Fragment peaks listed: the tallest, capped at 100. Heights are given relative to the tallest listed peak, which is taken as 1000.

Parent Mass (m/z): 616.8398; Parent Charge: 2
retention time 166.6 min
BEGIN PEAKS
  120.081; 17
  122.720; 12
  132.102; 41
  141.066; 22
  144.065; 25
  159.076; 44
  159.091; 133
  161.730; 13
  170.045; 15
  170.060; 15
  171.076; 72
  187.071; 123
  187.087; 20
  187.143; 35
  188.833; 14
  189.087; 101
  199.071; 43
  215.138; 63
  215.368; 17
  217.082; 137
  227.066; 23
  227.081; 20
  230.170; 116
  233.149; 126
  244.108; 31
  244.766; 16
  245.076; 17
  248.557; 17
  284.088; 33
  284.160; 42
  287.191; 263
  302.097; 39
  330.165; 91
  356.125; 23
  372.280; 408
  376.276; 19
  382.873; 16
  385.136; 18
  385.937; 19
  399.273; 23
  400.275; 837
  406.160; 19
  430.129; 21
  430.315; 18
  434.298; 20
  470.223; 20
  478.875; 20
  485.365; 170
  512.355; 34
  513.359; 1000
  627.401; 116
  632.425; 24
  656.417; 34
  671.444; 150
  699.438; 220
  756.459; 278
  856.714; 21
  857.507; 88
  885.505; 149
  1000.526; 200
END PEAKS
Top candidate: (tmt)-GIIWGEDTL
How sure: confident, 99%
Elemental formula: C54[13C]4H90N11[15N]O17
Calculated monoisotopic mass: 1231.6651 Da
Precursor mass error: -0.1 ppm
From protein: Cytochrome c (CYCS, P99999)
Location: 57-65
Residues the ladder does not order: none
Peak labels:
y1: 132.102
y2: 233.149
b1: 287.191
b2: 400.275
b3: 513.359
b4: 699.438
b5: 756.459
b6: 885.505
b7: 1000.526
y2-H2O: 215.138
y3-H2O: 330.165
a2: 372.280
a3: 485.365
a4: 671.444
a6: 857.507
internal GE-CO: 159.076
internal GE: 187.071
internal DT-CO: 189.087
internal DT-H2O: 199.071
internal DT: 217.082
internal ED-H2O: 227.066
internal WG: 244.108
internal ED: 245.076
internal GED-H2O: 284.088
internal GED: 302.097
imm W: 159.091
cleaved tag: 230.170

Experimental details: The material is from Homo sapiens. Conditions of this sample: material: lung tissue; clinical group: never-smoker lung adenocarcinoma without EGFR or ALK alteration; extract: tryptic peptides, high-pH reversed-phase fraction, global proteome; fraction: 12. The digestion used trypsin. Fragmentation by HCD; spectra measured on Q Exactive.